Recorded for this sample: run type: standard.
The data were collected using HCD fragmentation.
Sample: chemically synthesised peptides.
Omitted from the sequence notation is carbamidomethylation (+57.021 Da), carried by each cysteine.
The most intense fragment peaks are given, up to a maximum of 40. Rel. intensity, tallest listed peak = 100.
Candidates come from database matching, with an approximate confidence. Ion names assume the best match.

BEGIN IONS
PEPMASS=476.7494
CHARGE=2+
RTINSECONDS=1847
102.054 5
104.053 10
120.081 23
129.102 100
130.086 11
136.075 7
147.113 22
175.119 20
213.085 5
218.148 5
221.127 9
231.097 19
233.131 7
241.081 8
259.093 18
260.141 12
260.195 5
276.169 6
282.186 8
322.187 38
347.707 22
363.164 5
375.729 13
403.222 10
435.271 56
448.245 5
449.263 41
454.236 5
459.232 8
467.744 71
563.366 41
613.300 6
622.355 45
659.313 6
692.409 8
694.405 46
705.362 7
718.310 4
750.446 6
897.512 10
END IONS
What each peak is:
175.12 y1+
322.19 y2+
435.27 y3+
563.37 y4+
282.19 y4++
694.41 y5+
347.71 y5++
259.09 b2+
403.22 y6-H2O++
241.08 b2-H2O+
613.30 b5-H2O+
102.05 a1+
231.10 a2+
467.74 parent-H2O++
260.14 MK internal
104.05 imm(M)
120.08 imm(F)
Best match: EEMKIFR - 0.99
Calculated monoisotopic mass: 951.4848 Da
Mass error: -0.6 ppm
Explained intensity: 55%
Measured neutral mass: 951.484 Da